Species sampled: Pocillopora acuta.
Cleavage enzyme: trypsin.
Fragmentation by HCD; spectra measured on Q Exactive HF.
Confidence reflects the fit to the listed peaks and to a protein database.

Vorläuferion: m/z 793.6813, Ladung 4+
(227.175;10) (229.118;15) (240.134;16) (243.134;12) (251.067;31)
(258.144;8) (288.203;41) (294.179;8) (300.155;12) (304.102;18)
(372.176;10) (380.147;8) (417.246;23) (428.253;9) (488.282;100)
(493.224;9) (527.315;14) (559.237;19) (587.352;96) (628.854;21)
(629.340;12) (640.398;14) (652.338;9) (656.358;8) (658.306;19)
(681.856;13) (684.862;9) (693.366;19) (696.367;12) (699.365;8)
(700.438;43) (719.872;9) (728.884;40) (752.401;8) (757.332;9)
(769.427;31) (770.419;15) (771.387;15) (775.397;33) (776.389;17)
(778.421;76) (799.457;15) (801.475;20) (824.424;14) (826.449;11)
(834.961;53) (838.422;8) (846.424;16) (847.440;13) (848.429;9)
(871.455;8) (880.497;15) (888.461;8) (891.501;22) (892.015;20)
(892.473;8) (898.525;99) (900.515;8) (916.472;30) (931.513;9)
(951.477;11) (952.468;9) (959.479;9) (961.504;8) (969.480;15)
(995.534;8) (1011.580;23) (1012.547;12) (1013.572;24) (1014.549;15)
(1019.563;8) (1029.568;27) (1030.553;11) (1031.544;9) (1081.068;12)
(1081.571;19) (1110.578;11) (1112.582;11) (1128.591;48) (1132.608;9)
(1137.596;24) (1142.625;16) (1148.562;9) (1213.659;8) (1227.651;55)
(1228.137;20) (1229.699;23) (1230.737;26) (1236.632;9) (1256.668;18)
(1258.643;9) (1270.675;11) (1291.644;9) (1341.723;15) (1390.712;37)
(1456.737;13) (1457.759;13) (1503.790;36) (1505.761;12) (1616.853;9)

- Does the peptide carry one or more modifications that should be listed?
  No, there is none to report.

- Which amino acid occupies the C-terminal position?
  R, arginine.

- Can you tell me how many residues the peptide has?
  28 residues.

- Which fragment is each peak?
  y(2)+ at 288.203, y(3)+ at 417.246, y(4)+ at 488.282, y(5)+ at 587.352, y(5)++ at 294.179, y(6)+ at 700.438, y(7)+ at 801.475, y(8)+ at 898.525, y(9)+ at 1013.572, y(10)+ at 1128.591, y(11)+ at 1256.668, y(11)++ at 628.854, y(12)++ at 693.366, y(13)+ at 1456.737, y(13)++ at 728.884, y(14)++ at 778.421, y(15)++ at 834.961, y(16)++ at 891.501, y(18)++ at 1030.553, y(19)++ at 1081.068, b(4)+ at 428.253, b(5)+ at 527.315, b(6)+ at 640.398, b(9)+ at 1011.580, b(11)+ at 1227.651, b(12)+ at 1390.712, b(13)+ at 1503.790, b(13)++ at 752.401, b(14)+ at 1616.853, b(20)++ at 1137.596, b(22)++ at 1236.632, y(9)-H2O+ at 995.534, y(10)-H2O+ at 1110.578, y(12)-NH3++ at 684.862, y(13)-H2O++ at 719.872, y(14)-H2O++ at 769.427, y(15)-NH3++ at 826.449, b(22)-NH3++ at 1228.137, internal LI at 227.175, internal LD at 229.118, internal EK-H2O at 240.134, internal LE at 243.134, internal EK at 258.144, internal VAE at 300.155, internal LEE at 372.176, internal TDY at 380.147, y(19)++ isotope at 1081.571

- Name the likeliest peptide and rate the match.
  #1 AKLDVLEEITDYLIVAEKDDPTLVAELR - 0.99

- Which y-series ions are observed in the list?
  y2, y3, y4, y5, y6, y7, y8, y9, y10, y11, y12, y13, y14, y15, y16, y18 and y19.

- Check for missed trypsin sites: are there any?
  The number of missed sites is 2: after K2 and K18.

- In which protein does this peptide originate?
  Dystonin (pdam_00009389, A0A3M6TLA7, Pocillopora damicornis), residues 4905 to 4932.

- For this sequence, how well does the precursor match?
  The error is 0.0 ppm, given a calculated m/z of 793.6813.